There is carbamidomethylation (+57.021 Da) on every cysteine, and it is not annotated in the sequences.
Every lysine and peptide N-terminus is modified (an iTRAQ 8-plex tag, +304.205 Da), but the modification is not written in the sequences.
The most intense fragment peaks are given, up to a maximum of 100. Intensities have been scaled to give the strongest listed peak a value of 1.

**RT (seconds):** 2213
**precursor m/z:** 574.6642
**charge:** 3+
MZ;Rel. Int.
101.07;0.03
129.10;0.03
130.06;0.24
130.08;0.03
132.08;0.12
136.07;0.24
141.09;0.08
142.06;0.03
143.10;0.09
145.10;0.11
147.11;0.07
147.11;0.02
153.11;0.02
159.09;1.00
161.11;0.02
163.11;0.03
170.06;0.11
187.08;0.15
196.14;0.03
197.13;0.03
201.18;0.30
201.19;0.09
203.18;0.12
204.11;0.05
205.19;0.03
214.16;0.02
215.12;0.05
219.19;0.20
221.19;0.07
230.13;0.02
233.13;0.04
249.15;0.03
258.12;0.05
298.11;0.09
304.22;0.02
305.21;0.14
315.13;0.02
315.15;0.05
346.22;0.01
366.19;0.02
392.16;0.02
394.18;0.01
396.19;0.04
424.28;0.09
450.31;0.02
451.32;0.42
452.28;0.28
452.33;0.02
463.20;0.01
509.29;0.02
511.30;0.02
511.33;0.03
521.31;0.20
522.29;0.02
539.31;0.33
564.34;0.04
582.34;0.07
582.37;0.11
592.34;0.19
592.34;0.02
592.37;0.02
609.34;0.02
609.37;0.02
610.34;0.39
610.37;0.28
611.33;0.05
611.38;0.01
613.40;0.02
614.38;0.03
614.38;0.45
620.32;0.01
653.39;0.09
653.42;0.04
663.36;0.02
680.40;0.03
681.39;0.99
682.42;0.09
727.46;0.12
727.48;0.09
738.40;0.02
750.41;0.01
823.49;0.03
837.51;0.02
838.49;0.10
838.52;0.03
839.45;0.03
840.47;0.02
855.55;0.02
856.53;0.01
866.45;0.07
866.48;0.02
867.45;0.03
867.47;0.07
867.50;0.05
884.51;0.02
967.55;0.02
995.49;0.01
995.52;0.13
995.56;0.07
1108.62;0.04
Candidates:
1. FSAAWQLYK (confident, 99%)
Explained intensity: 57%
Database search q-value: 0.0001
Residues whose order the peaks leave open: none
Marked peaks: imm(Y) 136.07, imm(W) 159.09, int. AW 258.12, a1 424.28, y1 451.32, b1 452.28, a2 511.33, y5²⁺ 521.31, b2 539.31, a3 582.37, b3-H2O 592.34, y7²⁺ 592.34, b3 610.34, y2 614.38, a4 653.39, b4 681.39, y3 727.46, y4-H2O 837.51, y4-NH3 838.49, b5 867.47, b6 995.52, b7 1108.62

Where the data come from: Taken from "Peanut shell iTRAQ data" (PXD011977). The origin of the sample is Arachis hypogaea. Proteins were digested with trypsin. Mass spectrometer used: TripleTOF 5600.